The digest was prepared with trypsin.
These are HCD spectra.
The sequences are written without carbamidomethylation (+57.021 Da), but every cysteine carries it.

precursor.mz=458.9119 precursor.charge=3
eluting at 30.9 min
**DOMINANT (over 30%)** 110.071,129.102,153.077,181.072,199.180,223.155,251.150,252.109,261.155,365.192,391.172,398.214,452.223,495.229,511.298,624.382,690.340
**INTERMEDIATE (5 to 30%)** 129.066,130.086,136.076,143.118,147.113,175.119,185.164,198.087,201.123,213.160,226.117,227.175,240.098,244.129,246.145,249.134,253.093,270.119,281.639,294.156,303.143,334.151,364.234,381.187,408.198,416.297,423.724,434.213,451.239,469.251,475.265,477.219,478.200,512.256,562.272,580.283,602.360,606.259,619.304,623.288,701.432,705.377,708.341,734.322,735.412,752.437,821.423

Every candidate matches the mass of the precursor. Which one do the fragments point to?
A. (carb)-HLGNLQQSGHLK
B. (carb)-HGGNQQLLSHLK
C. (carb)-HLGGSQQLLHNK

Answer: C

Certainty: 99%
Explained peaks: y1 at 147.113, y2 at 261.155, y3 at 398.214, y4 at 511.298, y5 at 624.382, y6 at 752.437, b1 at 181.072, b2 at 294.156, b4 at 408.198, b5 at 495.229, b6 at 623.288, y1-H2O at 129.102, y1-NH3 at 130.086, y2-NH3 at 244.129, y3-NH3 at 381.187, y6-NH3 at 735.412, y8-H2O^2 at 475.265, b5-H2O at 477.219, b6-NH3 at 606.259, b6-H2O^2 at 303.143, b7-NH3 at 734.322, a1 at 153.077, internal LL-CO at 199.180, internal LH-CO at 223.155, internal LL at 227.175, internal LH at 251.150, internal HN at 252.109, internal LLH at 364.234, internal LHN at 365.192, immonium H at 110.071